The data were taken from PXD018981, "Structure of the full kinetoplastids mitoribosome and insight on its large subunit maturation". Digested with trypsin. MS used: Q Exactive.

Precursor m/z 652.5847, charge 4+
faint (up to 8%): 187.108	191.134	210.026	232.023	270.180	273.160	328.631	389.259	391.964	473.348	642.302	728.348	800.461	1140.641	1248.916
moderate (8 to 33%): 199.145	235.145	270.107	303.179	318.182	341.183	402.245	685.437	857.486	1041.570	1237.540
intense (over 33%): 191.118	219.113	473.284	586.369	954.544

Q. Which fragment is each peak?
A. y2 +QR (303.179), y3 +V (402.245), y4 +A (473.284), y5 +I (586.369), y6 +V (685.437), y7 +D (800.461), y8 +G (857.486), y9 +P (954.544), y10 +S (1041.570), y11 +V (1140.641), b2 +FA (219.113), b3 +V (318.182), a2 (191.118), internal-VS (187.108), internal-VV (199.145), internal-PGD (270.107), internal-AVV (270.180), internal-VSPG (341.183)

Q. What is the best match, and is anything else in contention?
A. FAVVYC(+57.02)GNHQYKVSPGDVIAVQR (secure)

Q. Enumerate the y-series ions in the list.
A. y2, y3, y4, y5, y6, y7, y8, y9, y10 and y11.

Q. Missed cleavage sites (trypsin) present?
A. Total missed: 1 (after K12).

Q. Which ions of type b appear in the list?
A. b2 and b3.

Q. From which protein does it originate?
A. Large ribosomal subunit protein bL21m (LtaPh_1407700, A0A640KH80, Leishmania tarentolae), residues 22 to 44.